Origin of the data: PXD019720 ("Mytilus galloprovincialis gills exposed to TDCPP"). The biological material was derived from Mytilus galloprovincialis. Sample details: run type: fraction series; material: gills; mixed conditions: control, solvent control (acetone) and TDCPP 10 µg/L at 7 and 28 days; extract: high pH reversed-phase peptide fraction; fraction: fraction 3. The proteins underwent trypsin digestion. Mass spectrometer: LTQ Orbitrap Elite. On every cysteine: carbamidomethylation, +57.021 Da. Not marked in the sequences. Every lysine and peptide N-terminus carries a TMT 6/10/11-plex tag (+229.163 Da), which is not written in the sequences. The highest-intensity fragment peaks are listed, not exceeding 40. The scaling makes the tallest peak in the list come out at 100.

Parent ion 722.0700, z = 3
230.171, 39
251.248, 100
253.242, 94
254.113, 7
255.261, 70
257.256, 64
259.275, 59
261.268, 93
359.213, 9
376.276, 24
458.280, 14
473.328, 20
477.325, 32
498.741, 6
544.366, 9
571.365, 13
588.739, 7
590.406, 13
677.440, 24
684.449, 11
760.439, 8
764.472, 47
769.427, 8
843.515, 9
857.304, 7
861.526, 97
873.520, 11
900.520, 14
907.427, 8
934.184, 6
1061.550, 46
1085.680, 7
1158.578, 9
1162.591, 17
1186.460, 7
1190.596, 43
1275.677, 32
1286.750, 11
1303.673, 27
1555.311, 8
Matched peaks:
ion	m/z
y1	376.276
y2	477.325
y3	590.406
y4	677.440
y5	764.472
y6	861.526
b5	1061.550
b6	1190.596
b7	1303.673
y6-H2O	843.515
b2-H2O	684.449
a7	1275.677
whole tag	230.171
Best hit: KDEDDELPSSLTK
Estimated confidence: 0.99
PTMs: only the fixed ones; Error: +0.1 ppm; Matched intensity: 39%; Bond coverage: 8 of 12; Protein's organism: Mytilus galloprovincialis; Neutral mass: 2163.188 Da; Residues whose order the peaks leave open: K1-D5